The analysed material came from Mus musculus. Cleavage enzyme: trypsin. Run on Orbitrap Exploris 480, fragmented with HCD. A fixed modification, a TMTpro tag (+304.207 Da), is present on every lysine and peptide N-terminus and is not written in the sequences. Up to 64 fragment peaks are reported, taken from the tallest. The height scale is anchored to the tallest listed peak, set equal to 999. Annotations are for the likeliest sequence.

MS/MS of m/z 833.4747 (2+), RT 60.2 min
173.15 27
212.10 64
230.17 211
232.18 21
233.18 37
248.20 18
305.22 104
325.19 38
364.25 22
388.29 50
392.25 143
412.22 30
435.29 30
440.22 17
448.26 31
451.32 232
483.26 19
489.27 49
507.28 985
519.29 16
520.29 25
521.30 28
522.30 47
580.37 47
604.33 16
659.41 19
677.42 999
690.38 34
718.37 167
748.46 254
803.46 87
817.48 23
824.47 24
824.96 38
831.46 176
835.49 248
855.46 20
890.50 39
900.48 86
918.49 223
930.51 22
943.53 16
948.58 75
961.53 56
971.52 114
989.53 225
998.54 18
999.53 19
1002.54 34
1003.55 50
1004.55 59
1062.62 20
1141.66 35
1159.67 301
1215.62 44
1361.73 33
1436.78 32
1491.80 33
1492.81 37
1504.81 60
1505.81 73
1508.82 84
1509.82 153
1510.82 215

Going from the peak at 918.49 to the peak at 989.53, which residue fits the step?
Between the peaks lies a gap of 71.04, matching alanine (A), for which the residue mass is 71.04.

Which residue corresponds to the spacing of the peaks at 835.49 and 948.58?
The two peaks differ by 113.09; this matches leucine or isoleucine (L/I), residue mass 113.08.

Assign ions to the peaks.
- y1, 451.32
- y2, 580.37
- y3, 677.42
- y4, 748.46
- y5, 835.49
- y6, 948.58
- y7, 1062.62
- y8, 1159.67
- b1, 392.25
- b2, 507.28
- b3, 604.33
- b4, 718.37
- b5, 831.46
- b6, 918.49
- b7, 989.53
- b9, 1215.62
- y3-H2O, 659.41
- y5-H2O, 817.48
- y8-H2O, 1141.66
- b2-H2O, 489.27
- b6-H2O, 900.48
- b7-H2O, 971.52
- a1, 364.25
- a4, 690.38
- a5, 803.46
- a6, 890.50
- a7, 961.53
- precursor-H2O++, 824.47
- precursor-NH3++, 824.96
- int(PN), 212.10
- int(PNL), 325.19
- int(PNLS), 412.22
- int(DPNL), 440.22
- int(PNLSA), 483.26
- cleaved tag, 305.22

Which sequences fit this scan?
SDPNLSAPEK (confidence 99%)

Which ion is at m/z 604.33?
m/z 604.33 = b3; the first 3 residues (SDP), charge 1+.